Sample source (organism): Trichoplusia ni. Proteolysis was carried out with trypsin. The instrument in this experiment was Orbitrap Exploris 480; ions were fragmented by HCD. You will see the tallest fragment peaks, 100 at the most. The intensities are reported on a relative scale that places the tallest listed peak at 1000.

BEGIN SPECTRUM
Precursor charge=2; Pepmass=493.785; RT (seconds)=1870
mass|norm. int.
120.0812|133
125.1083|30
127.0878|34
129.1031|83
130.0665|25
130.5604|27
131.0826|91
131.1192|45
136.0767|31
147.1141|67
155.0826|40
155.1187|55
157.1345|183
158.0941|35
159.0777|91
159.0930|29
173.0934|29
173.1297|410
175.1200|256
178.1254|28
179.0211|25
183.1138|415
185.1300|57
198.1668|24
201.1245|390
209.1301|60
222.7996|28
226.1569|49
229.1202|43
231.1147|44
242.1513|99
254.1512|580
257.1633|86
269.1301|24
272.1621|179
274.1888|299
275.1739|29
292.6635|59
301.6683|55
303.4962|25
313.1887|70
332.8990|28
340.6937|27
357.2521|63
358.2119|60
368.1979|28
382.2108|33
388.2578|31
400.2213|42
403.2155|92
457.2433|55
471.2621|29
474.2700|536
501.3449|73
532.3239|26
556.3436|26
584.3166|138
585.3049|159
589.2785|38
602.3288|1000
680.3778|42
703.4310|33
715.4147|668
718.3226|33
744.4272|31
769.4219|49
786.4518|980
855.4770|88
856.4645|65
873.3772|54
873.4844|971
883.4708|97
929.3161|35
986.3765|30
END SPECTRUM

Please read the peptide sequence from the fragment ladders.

From precursor m/z 493.785 and charge 2+, the neutral mass comes to 985.555 Da.

y series, read from the C-terminus, starting from water plus a proton (19.018):
y1 175.1200: +156.1022 = R
y2 274.1888: +99.0688 = V
y4 474.2700: +200.0812 = tentatively A + E, order unknown
y5 602.3288: +128.0588 = Q
y6 715.4147: +113.0859 = L/I
y7 786.4518: +71.0371 = A
y8 873.4844: +87.0326 = S
From the last y ion up to MH+: 113.08 = L/I

The b ions, taken from the N-terminus, build up from a proton (1.007):
b2 201.1245: +200.1172 = tentatively L/I + S, or T + V, order unknown
b3 272.1621: +71.0376 = A

Combined: LSALQ[gap 200.0812]VR. These steps give only the mass of each gap. Each L may be isoleucine.

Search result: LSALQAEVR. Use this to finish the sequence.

Gap 200.0812 -> AE (200.080)
The peptide's calculated mass is 985.556 Da.

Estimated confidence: 99%
What each peak is:
602.3288 y5
786.4518 y7
873.4844 y8
715.4147 y6
254.1512 b3-H2O
474.2700 y4
183.1138 b2-H2O
173.1297 a2
201.1245 b2
274.1888 y2
175.1200 y1
157.1345 internal AL-CO
272.1621 b3
585.3049 y5-NH3
584.3166 y5-H2O
242.1513 internal LQ
131.0826 internal SA-CO
159.0777 internal SA
855.4770 y8-H2O
257.1633 y2-NH3
313.1887 internal ALQ
856.4645 y8-NH3
358.2119 y6^2+
292.6635 y5-H2O^2+
185.1300 internal AL
457.2433 y4-NH3
301.6683 y5^2+
769.4219 y7-NH3
229.1202 internal EV
400.2213 internal SALQ
158.0941 y1-NH3